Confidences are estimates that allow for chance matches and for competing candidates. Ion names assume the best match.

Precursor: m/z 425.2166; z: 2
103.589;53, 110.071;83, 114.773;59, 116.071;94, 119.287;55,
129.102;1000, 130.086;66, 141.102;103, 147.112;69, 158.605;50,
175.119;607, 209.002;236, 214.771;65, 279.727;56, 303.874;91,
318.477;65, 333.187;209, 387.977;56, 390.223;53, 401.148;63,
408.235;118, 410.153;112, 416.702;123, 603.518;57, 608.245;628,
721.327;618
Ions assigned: 175.119 (y1 +R), 333.187 (y3 +SA), 608.245 (y5 +C(cam)D), 721.327 (y6 +L), 416.702 (p-17^2)
Top candidate: KLC(cam)DSAR - high, 95%
Modifications: carbamidomethylation on C3; Chemical formula: C33H60N12O12S; Monoisotopic mass: 848.4174 Da; Error: +1.4 ppm; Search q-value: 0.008; From protein: E3 ubiquitin-protein ligase RNF213 (RNF213, Q63HN8); Observed mass: 848.419 Da; Order taken from the database: C3-D4, S5-A6

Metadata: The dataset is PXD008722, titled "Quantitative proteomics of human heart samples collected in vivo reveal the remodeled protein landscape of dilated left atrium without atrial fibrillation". Biological source: Homo sapiens. Sample conditions: material: right atrium biopsy; clinical group: mitral valve regurgitation; fraction: 6. Protease: trypsin. MS2 spectra: HCD, acquired on Q Exactive.